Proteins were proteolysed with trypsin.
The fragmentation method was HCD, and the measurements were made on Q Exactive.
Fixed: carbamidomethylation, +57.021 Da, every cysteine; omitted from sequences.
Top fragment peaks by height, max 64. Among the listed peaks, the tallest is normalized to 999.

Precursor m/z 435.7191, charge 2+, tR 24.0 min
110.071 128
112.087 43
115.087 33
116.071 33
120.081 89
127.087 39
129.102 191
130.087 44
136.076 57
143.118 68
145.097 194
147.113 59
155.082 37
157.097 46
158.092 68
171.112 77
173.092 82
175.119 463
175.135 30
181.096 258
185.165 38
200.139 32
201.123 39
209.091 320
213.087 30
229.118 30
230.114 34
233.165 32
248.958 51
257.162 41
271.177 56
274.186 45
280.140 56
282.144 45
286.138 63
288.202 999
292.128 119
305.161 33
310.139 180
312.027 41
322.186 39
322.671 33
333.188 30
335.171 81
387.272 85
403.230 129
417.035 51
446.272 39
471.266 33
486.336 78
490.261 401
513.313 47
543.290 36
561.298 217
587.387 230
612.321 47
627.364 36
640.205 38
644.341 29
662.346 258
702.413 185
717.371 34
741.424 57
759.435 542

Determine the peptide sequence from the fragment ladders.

Since the precursor at m/z 435.7191 has charge 2+, its neutral mass is 869.424 Da.

y series, read from the C-terminus, starting from water plus a proton (19.018):
y1 175.119: +156.101 = R
y2 288.202: +113.083 = L/I
y3 403.230: +115.028 = D
y4 490.261: +87.031 = S
y5 561.298: +71.037 = A
y6 662.346: +101.048 = T
Step from the last y ion to MH+: 208.08 = a mass that would fit A + H

b ladder, read from the N-terminal end, beginning with a proton (1.007):
b2 209.091: +208.084 = a mass that would fit A + H
b3 310.139: +101.048 = T

So far the sequence reads (208.084 Da)TASDLR, with masses in place of the unread parts. Leu and Ile weigh the same, so both are written L.

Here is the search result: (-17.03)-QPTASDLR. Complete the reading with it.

- (-17.03)-QP: calculated 208.085, observed 208.084
Calculated mass 869.424 Da; observed 869.424 Da.

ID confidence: 99%
Fragment annotation: {"112.087": "immonium R-NH3", "145.097": "int. TA-CO", "155.082": "int. TA-H2O", "158.092": "y1-NH3+", "173.092": "int. TA", "175.119": "y1+", "181.096": "a2+", "201.123": "int. DL-CO", "209.091": "b2+", "229.118": "int. DL", "271.177": "y2-NH3+", "282.144": "a3+", "288.202": "y2+", "292.128": "b3-H2O+", "310.139": "b3+", "322.671": "y6-H2O++", "403.230": "y3+", "490.261": "y4+", "543.290": "y5-H2O+", "561.298": "y5+", "644.341": "y6-H2O+", "662.346": "y6+"}